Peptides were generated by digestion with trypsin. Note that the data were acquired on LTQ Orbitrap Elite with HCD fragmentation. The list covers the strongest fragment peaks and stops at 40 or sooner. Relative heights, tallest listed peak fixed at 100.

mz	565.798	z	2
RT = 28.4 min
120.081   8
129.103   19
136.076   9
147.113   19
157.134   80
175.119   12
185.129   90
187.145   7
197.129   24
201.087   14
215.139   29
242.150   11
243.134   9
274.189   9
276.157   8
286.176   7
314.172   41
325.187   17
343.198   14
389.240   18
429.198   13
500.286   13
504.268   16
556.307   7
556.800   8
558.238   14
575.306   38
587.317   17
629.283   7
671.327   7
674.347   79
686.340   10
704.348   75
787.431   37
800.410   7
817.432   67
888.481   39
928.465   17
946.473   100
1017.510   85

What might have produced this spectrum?
IAEIEADLEK
Est. probability: 0.99
Other possibilities: none

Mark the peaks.
y1-H2O (129.10) | y1 (147.11) | a2 (157.13) | b2 (185.13) | internal AE (201.09) | internal EI-CO (215.14) | internal EI (243.13) | y2 (276.16) | a3 (286.18) | b3 (314.17) | y3 (389.24) | internal IEAD (429.20) | y4 (504.27) | precursor-H2O++ (556.80) | y5 (575.31) | y6-H2O (686.34) | y6 (704.35) | y7-NH3 (800.41) | y7 (817.43) | y8-H2O (928.47) | y8 (946.47) | y9 (1017.51)